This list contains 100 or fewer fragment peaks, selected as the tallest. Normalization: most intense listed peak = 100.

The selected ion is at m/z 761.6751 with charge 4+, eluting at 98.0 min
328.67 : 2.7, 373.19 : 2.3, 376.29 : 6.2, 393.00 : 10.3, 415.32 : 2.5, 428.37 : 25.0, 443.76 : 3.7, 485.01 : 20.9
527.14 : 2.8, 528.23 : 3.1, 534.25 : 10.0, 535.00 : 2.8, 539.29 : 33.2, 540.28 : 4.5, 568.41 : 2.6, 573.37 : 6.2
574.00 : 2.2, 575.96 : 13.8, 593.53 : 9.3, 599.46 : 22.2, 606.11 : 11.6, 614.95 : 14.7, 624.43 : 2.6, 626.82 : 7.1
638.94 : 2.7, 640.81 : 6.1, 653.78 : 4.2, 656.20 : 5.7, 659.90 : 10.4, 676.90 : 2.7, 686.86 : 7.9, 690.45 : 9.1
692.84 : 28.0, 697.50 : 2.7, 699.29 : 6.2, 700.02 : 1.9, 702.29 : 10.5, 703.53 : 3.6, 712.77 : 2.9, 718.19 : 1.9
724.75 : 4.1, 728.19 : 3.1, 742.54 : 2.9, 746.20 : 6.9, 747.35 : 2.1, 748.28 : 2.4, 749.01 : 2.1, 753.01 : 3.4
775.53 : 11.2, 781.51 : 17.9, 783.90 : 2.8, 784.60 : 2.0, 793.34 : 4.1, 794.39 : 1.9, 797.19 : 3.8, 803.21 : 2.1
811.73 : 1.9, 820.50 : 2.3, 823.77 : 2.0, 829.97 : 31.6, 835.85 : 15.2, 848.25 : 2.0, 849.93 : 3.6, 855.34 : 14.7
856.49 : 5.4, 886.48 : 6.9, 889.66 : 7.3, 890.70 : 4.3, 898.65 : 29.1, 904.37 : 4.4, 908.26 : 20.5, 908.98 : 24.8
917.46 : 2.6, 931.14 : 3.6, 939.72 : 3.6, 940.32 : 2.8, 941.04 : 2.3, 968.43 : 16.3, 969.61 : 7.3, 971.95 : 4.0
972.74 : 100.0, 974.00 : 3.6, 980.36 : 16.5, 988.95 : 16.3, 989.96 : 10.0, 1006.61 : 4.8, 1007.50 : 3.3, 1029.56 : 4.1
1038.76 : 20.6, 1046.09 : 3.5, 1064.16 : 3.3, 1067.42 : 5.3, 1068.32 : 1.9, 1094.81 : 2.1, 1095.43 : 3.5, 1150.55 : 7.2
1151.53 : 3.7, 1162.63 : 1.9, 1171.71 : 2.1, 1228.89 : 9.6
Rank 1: [TMT6plex]-ANLQQAIVT[Phospho]PLK[TMT6plex]PVDNTYYK[TMT6plex] - 99%
PTMs: a TMT 6/10/11-plex tag on the N-terminus, phosphorylation on T9, a TMT 6/10/11-plex tag on K12 and a TMT 6/10/11-plex tag on K20 | Formula: C128[13C]12H227N29[15N]3O40P | Calculated mass: 3042.6764 Da | Error: -1.7 ppm | Matched intensity: 39% | Protein: Targeting protein for Xklp2 (TPX2, Q9ULW0) | Residues: 64-83 | Taxon: Homo sapiens | Precursor neutral mass: 3042.671 Da
Ion assignments: y1 = 376.29, b6 2+ = 428.37, b3 = 528.23, b8 2+ = 534.25, y2 = 539.29, y2 isotope = 540.28, y11 3+ = 599.46, y8 2+ = 614.95, b4 = 656.20, y12 3+ = 659.90, y13 3+ = 692.84, y3 = 702.29, y10 2+ = 849.93, b6 = 855.34, b6 isotope = 856.49, y11 2+ = 898.65, b13-H3PO4 2+ or b12 2+ = 908.26, y5 = 917.46, b7 = 968.43, b7 isotope = 969.61, y12 2+ = 988.95, y13 2+ = 1038.76, b8 = 1067.42, b8 isotope = 1068.32, b9-H3PO4 = 1150.55, b9-H3PO4 isotope = 1151.53

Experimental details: Species sampled: Homo sapiens. Nuclear/cytosolic fractionation; LysC/trypsin digestion, TMT labelling and pooling, Fe-NTA phosphopeptide enrichment, high-pH reversed-phase fractionation (6 fractions); nanoLC on Accucore150 C18, Orbitrap Fusion Lumos, SPS-MS3 TMT. Recorded for this sample: strain: HEK293T; material: cells; extract: phosphopeptide enrichment (Fe-NTA); fraction: 1. Cleaved with trypsin. The fragmentation method was CID, and the measurements were made on Orbitrap Fusion Lumos. Fragment masses are of low resolution, good to about 0.5 m/z.